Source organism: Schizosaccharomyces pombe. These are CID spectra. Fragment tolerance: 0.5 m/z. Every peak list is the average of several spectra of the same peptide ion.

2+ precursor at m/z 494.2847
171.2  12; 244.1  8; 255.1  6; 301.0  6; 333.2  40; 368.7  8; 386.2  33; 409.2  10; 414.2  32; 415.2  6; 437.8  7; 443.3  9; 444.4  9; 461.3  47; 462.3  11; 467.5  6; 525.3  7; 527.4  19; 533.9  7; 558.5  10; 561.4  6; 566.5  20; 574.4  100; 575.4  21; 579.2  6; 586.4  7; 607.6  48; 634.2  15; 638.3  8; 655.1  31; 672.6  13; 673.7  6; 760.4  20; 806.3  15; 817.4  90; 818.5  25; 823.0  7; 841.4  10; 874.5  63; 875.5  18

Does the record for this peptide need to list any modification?
Modifications to report: none.

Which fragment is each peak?
333.2  y3
461.3  y4
574.4  y5
760.4  y6
817.4  y7
409.2  y7++
874.5  y8
437.8  y8++
171.2  b2
414.2  b4
527.4  b5
841.4  b8
443.3  y4-H2O
638.3  b6-NH3
415.2  b4 isotope
462.3  y4 isotope
575.4  y5 isotope
818.5  y7 isotope
875.5  y8 isotope

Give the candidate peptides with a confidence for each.
LGGWLQSVK [confident, 99%]

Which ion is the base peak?
Ion y5 is the peak at m/z 574.4: the last 5 residues (LQSVK), charge 1+.

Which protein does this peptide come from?
Protoporphyrinogen oxidase (hem14, Q10062), residues 37 to 45.

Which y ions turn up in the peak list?
y3, y4, y5, y6, y7 and y8.